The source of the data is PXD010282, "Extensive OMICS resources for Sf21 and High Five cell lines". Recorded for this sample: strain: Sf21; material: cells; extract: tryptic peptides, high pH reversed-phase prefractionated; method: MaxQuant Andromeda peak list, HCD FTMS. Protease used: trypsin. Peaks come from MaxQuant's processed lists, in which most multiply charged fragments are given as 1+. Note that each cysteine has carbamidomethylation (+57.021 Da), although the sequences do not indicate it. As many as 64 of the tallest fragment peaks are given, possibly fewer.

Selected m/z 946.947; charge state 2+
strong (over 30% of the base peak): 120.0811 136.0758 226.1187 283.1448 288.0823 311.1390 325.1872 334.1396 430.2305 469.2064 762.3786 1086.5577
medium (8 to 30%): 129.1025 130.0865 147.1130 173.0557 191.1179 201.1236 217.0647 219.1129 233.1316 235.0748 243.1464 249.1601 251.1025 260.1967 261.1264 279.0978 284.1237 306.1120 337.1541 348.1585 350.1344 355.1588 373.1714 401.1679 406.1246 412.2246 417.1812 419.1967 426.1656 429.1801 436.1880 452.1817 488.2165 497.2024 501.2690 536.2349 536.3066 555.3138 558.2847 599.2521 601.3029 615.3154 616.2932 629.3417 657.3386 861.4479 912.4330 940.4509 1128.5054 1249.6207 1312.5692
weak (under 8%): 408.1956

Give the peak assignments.
imm(F) at 120.0811, y1-H2O at 129.1025, y1-NH3 at 130.0865, imm(Y) at 136.0758, y1 at 147.1130, a2 at 191.1179, b2 at 219.1129, PQ internal at 226.1187, DY-CO internal at 251.1025, DY internal at 279.0978, YF-CO internal at 283.1448, PAD internal at 284.1237, YF internal at 311.1390, PQV internal at 325.1872, b3 at 334.1396, ADY internal at 350.1344, APAD internal at 355.1588, DYF internal at 426.1656, y4 at 430.2305, a4 at 469.2064, b4 at 497.2024, y5 at 501.2690, y6 at 558.2847, y7 at 615.3154, y8 at 762.3786, y9 at 861.4479, y11 at 1086.5577, y12 at 1249.6207

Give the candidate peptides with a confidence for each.
FADYFYPQVFGGAPADK (firm, 99%)